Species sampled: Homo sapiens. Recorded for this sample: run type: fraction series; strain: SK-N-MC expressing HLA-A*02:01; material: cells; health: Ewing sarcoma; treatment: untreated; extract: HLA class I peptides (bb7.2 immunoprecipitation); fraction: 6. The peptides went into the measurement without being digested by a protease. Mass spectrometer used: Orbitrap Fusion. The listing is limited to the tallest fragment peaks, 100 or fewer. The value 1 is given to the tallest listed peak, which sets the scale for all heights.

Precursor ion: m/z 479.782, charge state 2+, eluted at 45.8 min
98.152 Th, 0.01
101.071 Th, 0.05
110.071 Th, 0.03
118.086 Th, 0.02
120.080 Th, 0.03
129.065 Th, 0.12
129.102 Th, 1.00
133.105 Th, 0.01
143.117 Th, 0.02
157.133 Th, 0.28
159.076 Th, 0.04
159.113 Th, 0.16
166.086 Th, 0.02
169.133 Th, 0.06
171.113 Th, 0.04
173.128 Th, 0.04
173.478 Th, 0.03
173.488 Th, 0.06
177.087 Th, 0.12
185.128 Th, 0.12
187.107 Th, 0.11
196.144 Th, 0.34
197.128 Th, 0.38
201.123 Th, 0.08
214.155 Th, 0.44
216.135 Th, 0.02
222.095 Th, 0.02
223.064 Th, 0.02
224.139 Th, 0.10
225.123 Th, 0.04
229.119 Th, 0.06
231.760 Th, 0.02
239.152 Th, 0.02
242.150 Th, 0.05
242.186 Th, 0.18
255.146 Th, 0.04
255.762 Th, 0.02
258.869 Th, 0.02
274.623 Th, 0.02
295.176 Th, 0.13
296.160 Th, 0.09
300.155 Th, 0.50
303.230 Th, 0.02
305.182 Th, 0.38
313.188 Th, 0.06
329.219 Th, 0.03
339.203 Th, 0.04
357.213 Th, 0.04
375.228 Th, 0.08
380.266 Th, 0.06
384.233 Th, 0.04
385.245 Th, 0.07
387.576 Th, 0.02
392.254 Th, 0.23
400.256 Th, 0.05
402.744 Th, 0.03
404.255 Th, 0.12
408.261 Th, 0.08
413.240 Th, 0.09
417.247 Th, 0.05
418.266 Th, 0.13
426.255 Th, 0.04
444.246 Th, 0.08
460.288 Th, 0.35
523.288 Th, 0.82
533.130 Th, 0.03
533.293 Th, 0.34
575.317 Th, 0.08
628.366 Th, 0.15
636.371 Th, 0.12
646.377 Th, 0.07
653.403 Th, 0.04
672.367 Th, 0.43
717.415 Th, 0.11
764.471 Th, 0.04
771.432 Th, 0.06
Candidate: QIAIDIKSA
Est. probability: 99%
Mods: none; Molecular formula: C42H75N11O14; From protein: Exosome RNA helicase MTR4 (MTREX, P42285); Protein positions: 827-835; Residues whose order the peaks leave open: Q1-I2, S8-A9
Labelled peaks:
| m/z | ion |
|---|---|
| 177.087 | y2+ |
| 305.182 | y3+ |
| 418.266 | y4+ |
| 533.293 | y5+ |
| 646.377 | y6+ |
| 717.415 | y7+ |
| 242.150 | b2+ |
| 313.188 | b3+ |
| 159.076 | y2-H2O+ |
| 400.256 | y4-H2O+ |
| 201.123 | y4-NH3++ |
| 628.366 | y6-H2O+ |
| 224.139 | b2-H2O+ |
| 225.123 | b2-NH3+ |
| 295.176 | b3-H2O+ |
| 296.160 | b3-NH3+ |
| 408.261 | b4-H2O+ |
| 523.288 | b5-H2O+ |
| 636.371 | b6-H2O+ |
| 764.471 | b7-H2O+ |
| 101.071 | a1+ |
| 214.155 | a2+ |
| 300.155 | internal-AID |
| 329.219 | internal-IKS |
| 357.213 | internal-DIK |
| 413.240 | internal-IAID |
| 444.246 | internal-DIKS |